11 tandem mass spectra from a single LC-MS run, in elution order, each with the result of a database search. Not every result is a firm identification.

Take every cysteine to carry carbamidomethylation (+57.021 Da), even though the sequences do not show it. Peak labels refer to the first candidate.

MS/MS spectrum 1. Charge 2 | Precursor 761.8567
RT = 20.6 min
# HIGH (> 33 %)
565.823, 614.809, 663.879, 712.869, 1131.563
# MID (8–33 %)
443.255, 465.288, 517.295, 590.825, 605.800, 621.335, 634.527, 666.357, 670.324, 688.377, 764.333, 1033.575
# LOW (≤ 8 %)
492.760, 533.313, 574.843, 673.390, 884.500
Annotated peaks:
443.255,y4
517.295,y11-H3PO4(2+)
533.313,b6-H3PO4
565.823,y12-H3PO4(2+)
605.800,y12-H2O(2+)
614.809,y12(2+)
666.357,y7-H3PO4
712.869,precursor-H3PO4(2+)
764.333,y7
1033.575,y11-H3PO4
1131.563,y11
Peptide candidates:
#1 IT(ph)PPAAKPGS(ph)PQAK - 0.90
Chemical formula: C61H105N17O24P2 | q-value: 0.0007 | Observed mass: 1521.699 Da

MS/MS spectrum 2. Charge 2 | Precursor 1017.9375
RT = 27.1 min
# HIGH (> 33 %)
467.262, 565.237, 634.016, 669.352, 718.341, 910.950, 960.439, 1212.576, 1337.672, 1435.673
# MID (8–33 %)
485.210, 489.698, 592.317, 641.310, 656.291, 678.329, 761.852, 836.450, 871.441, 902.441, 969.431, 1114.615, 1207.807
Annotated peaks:
467.262,y5-H3PO4
565.237,y5
641.310,y12-H3PO4(2+)
656.291,b7
678.329,y6
718.341,y14-H3PO4(2+)
761.852,y15-H3PO4(2+)
1114.615,y11-H3PO4
1212.576,y11
1435.673,y14-H3PO4
Peptide candidates:
#1 QNTASPGS(ph)PVNSHLPGS(ph)PK - 0.90
Chemical formula: C79H129N25O34P2 | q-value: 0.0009 | Observed mass: 2033.860 Da

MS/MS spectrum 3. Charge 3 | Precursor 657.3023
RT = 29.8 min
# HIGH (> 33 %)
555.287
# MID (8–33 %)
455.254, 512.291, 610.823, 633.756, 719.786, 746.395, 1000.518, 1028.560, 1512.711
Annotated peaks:
455.254,y4
512.291,y5
555.287,b5-H3PO4
746.395,y7
Peptide candidates:
#1 RTLS(ph)DPPS(ph)PLPHGPPNK - 0.65
#2 RT(ph)LSDPPS(ph)PLPHGPPNK - 0.25
Observed mass: 1968.885 Da

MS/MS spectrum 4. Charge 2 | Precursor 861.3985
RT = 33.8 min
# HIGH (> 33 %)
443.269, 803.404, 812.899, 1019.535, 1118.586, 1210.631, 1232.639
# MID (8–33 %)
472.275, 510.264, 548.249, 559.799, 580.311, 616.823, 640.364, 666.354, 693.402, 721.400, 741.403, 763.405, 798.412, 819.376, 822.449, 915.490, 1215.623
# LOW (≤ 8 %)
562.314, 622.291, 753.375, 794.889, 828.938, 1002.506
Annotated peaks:
443.269,y5
510.264,y10-H3PO4(2+)
559.799,y11-H3PO4(2+)
580.311,y6
616.823,y12-H3PO4(2+)
666.354,y13-H3PO4(2+)
693.402,y7
822.449,y8
1019.535,y10-H3PO4
1118.586,y11-H3PO4
1232.639,y12-H3PO4
Peptide candidates:
#1 EYVNVS(ph)QELHPGAAK - 0.99
Chemical formula: C72H113N20O27P | Observed mass: 1720.782 Da

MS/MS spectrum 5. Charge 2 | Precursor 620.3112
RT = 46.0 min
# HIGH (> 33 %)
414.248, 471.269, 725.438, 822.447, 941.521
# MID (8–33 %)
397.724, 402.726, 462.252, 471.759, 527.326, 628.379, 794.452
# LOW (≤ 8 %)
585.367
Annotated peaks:
397.724,y8-H3PO4(2+)
414.248,y4
471.269,y9-H3PO4(2+)
527.326,y5
628.379,y6
725.438,y7
794.452,y8-H3PO4
941.521,y9-H3PO4
Peptide candidates:
#1 TVFS(ph)PTLPAAR - 0.99
Chemical formula: C53H87N14O18P | Observed mass: 1238.608 Da

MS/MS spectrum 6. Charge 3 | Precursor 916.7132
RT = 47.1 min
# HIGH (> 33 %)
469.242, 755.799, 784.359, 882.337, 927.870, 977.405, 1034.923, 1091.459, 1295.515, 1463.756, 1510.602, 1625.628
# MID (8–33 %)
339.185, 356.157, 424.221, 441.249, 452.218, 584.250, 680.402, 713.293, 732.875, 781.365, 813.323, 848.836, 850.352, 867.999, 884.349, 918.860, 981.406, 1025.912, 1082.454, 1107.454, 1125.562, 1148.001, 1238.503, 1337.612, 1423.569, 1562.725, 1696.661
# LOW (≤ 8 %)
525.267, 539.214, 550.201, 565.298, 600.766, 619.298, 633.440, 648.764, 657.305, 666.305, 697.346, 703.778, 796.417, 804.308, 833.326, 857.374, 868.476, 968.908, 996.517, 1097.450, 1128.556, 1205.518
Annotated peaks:
356.157,b4-H3PO4
469.242,b5-H3PO4
584.250,y4
697.346,b7-H3PO4
703.778,y11-NH3(2+)
713.293,y5
755.799,y12(2+)
796.417,b8-H3PO4
804.308,y13-H2O(2+)
813.323,y13(2+)
833.326,y6-NH3
848.836,y14(2+)
850.352,y6
884.349,y15(2+)
918.860,y16-H2O(2+)
927.870,y16(2+)
968.908,y17-NH3(2+)
977.405,y17(2+)
1025.912,y18-H2O(2+)
1034.923,y18(2+)
1082.454,y19-H2O(2+)
1091.459,y19(2+)
1107.454,y8
1148.001,y20(2+)
1238.503,y9
1295.515,y10
1423.569,y11
1510.602,y12
1625.628,y13
1696.661,y14
Peptide candidates:
#1 TAS(ph)NIIDVSAADSQGMEQHEYMDR - 0.80
#2 T(ph)ASNIIDVSAADSQGMEQHEYMDR - 0.20
Observed mass: 2747.118 Da

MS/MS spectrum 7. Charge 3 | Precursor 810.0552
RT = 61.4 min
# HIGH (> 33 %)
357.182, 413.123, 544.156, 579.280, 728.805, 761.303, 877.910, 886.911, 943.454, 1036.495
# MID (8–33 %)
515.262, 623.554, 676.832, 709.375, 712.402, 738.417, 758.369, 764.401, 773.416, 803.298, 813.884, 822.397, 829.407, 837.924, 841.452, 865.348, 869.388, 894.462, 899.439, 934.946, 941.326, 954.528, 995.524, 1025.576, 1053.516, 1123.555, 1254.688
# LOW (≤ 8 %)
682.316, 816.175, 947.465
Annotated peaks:
357.182,b3
676.832,y12(2+)
709.375,y13-H3PO4(2+)
712.402,y7-H3PO4
758.369,y13(2+)
773.416,y14-H3PO4(2+)
813.884,y14-NH3(2+)
822.397,y14(2+)
837.924,y15-H3PO4(2+)
841.452,y8-H3PO4
877.910,y15-H2O(2+)
886.911,y15(2+)
894.462,y16-H3PO4(2+)
934.946,y16-NH3(2+)
943.454,y16(2+)
954.528,y9-H3PO4
1025.576,y10-H3PO4
1036.495,y17(2+)
1123.555,y10
1254.688,y12-H3PO4
Peptide candidates:
#1 IDQWLEQYTQAIETAGRT(ph)PK - 0.65
#2 IDQWLEQYTQAIET(ph)AGRTPK - 0.35
Observed mass: 2427.144 Da

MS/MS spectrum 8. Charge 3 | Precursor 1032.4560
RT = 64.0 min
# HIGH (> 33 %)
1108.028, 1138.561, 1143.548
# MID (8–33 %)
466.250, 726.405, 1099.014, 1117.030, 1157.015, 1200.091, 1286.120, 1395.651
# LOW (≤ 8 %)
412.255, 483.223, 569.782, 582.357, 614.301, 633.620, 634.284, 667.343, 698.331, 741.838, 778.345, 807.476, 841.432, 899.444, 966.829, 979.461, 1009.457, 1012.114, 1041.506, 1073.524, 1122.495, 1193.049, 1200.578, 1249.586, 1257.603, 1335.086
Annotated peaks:
466.250,y4
483.223,b6-H2O
569.782,y10(2+)
667.343,b8-H2O
698.331,y12(2+)
726.405,y6
841.432,y7
1041.506,y9
1138.561,y10
1157.015,y20-H3PO4(2+)
1193.049,b23-H3PO4(2+)
1335.086,y24-H3PO4(2+)
1395.651,y12
Peptide candidates:
#1 GSALGDLAPS(ph)RPPSFS(ph)PCPAEDLFPGHR - 0.25
#2 GSALGDLAPS(ph)RPPS(ph)FSPCPAEDLFPGHR - 0.20
#3 GSALGDLAPSRPPS(ph)FS(ph)PCPAEDLFPGHR - 0.15
#4 GS(ph)ALGDLAPSRPPSFS(ph)PCPAEDLFPGHR - 0.10
Observed mass: 3094.346 Da

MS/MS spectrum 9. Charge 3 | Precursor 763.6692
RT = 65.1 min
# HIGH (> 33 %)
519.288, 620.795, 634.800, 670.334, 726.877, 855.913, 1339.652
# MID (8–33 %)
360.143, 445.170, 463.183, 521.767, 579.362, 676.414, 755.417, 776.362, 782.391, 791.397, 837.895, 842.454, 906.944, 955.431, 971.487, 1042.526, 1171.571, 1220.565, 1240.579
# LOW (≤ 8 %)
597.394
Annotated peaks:
463.183,b4-H2O
519.288,y5
521.767,y10(2+)
620.795,y12-H3PO4(2+)
670.334,y13-H3PO4(2+)
726.877,y14-H3PO4(2+)
755.417,y7
791.397,y15-H3PO4(2+)
842.454,y8
855.913,y16-H3PO4(2+)
955.431,y17(2+)
971.487,y9
1042.526,y10
1171.571,y11
1240.579,y12-H3PO4
1339.652,y13-H3PO4
Peptide candidates:
#1 ESYTEEIVS(ph)EAESHVSGISR - 0.99
Chemical formula: C92H146N25O41P | Observed mass: 2287.986 Da

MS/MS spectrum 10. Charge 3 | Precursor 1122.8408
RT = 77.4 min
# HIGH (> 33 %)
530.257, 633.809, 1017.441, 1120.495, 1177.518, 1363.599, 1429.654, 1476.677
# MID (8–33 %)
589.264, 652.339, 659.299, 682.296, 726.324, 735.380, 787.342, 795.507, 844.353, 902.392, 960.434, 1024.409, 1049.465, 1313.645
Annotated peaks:
589.264,b11(2+)
652.339,y7
682.296,b12(2+)
735.380,y8-H3PO4
902.392,b8
960.434,b17-H2O(2+)
1017.441,y10
1049.465,b9
1120.495,b10
1177.518,b11
1363.599,b12
1429.654,y14
1476.677,b13
Peptide candidates:
#1 RSDAEEVDFAGWLCSTIGLNQPST(ph)PTHAAGV - 0.80
#2 RSDAEEVDFAGWLCSTIGLNQPS(ph)TPTHAAGV - 0.05
Observed mass: 3365.501 Da

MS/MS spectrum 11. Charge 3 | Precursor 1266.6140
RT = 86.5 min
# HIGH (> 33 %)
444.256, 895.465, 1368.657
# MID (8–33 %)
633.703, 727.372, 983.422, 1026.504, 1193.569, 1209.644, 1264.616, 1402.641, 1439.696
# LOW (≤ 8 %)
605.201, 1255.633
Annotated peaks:
444.256,y4
605.201,PDS(ph)PQ internal
727.372,y7
895.465,y9
983.422,b9
1026.504,y10
1193.569,b11
1368.657,y14
1439.696,y15
Peptide candidates:
#1 APPLPDS(ph)PQPLASSPGPWGLEALAGGDLMPAPADPTAR - 0.55
Observed mass: 3796.820 Da

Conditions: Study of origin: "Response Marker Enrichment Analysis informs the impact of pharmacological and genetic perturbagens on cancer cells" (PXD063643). Source species: Homo sapiens. Sample conditions: strain: MV4-11; material: acute myeloid leukaemia cell line cells; health: acute myeloid leukaemia; extract: phosphopeptide enrichment (TiO2). Protease: trypsin. The data come from Q Exactive.